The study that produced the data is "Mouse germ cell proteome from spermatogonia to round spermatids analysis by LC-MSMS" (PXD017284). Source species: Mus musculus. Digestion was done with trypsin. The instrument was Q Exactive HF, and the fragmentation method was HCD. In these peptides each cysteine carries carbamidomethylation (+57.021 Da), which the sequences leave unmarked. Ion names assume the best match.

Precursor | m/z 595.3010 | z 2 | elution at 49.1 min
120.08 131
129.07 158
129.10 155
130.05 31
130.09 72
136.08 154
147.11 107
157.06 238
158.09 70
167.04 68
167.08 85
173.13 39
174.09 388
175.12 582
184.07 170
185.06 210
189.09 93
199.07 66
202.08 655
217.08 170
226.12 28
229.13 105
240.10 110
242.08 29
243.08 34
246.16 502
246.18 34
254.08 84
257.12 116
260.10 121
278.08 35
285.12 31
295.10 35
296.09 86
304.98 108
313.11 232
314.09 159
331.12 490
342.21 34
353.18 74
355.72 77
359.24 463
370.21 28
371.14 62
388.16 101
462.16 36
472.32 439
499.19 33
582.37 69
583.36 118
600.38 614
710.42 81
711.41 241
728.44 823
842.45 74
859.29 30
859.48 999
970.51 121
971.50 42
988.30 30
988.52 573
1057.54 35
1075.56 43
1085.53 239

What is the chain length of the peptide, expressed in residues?
Number of residues: 10.

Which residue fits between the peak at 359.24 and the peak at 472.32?
The spacing comes out at 113.08. That corresponds to leucine or isoleucine (L/I), residue mass 113.08.

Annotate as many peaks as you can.
175.12 [y1 +R] | 246.16 [y2 +A] | 359.24 [y3 +L] | 472.32 [y4 +I] | 600.38 [y5 +Q] | 728.44 [y6 +Q] | 859.48 [y7 +M] | 988.52 [y8 +E] | 1075.56 [y9 +S] | 202.08 [b2 +NS] | 331.12 [b3 +E] | 462.16 [b4 +M] | 158.09 [y1-NH3] | 229.13 [y2-NH3] | 342.21 [y3-NH3] | 583.36 [y5-NH3] | 711.41 [y6-NH3] | 842.45 [y7-NH3] | 970.51 [y8-H2O] | 971.50 [y8-NH3] | 1057.54 [y9-H2O] | 184.07 [b2-H2O] | 185.06 [b2-NH3] | 313.11 [b3-H2O] | 314.09 [b3-NH3] | 174.09 [a2] | 189.09 [internal-SE-CO] | 199.07 [internal-SE-H2O] | 217.08 [internal-SE] | 257.12 [internal-QQ] | 260.10 [internal-MQ] | 370.21 [internal-QQI] | 388.16 [internal-MQQ]

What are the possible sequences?
#1 NSEMQQILAR - 99%

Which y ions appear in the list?
y1, y2, y3, y4, y5, y6, y7, y8 and y9.

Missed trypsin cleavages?
Missed sites: 0.

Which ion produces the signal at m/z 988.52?
The peak at m/z 988.52 is y8: the last 8 residues (EMQQILAR), charge 1+.

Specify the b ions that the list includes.
b2, b3 and b4.